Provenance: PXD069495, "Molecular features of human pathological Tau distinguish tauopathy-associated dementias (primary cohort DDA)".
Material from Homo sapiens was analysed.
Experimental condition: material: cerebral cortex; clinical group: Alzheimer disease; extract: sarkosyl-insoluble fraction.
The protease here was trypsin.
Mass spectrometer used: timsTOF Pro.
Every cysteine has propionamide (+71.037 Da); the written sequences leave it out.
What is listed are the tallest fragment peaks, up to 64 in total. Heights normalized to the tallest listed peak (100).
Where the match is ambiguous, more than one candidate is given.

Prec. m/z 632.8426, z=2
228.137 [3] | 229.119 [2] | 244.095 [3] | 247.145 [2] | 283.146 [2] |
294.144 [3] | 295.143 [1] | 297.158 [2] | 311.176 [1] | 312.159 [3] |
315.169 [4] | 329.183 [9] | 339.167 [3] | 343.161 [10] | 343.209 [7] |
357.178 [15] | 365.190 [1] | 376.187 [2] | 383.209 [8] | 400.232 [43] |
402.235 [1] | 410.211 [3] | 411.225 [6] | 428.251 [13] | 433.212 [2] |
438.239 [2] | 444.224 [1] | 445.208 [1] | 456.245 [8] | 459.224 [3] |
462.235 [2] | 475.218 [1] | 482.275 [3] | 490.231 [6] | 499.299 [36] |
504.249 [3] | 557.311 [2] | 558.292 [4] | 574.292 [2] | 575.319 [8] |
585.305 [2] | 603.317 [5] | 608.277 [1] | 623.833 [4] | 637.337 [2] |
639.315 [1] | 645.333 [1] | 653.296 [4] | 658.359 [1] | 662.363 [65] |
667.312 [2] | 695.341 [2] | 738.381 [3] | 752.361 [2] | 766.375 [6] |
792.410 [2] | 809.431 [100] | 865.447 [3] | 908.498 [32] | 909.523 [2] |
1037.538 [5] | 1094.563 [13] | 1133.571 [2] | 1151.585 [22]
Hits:
- LGGEVFYVGPAR (prob. 99%)
Elemental formula: C59H89N15O16 | Theoretical neutral mass: 1263.6612 Da | Mass error: +7.5 ppm | Protein match: Neurocan core protein (NCAN, O14594) | Position in protein: 258-269 | Species: Homo sapiens | Neutral mass: 1263.671 Da | Stretches of unproven order: P10-R12
Assignments:
228.14,b3
229.12,EV internal
244.10,GGE internal
247.15,VF internal
329.18,a4
339.17,b4-H2O
343.16,GGEV internal
343.21,y3
357.18,b4
376.19,EVF internal
400.23,y4
428.25,a5
433.21,GEVF internal
438.24,b5-H2O
456.25,b5
482.28,y5-NH3
499.30,y5
575.32,a6
585.31,b6-H2O
603.32,b6
623.83,prec-H2O++
645.33,y6-NH3
662.36,y6
738.38,a7
766.38,b7
792.41,y7-NH3
809.43,y7
865.45,b8
908.50,y8
1037.54,y9
1094.56,y10
1133.57,y11-H2O
1151.59,y11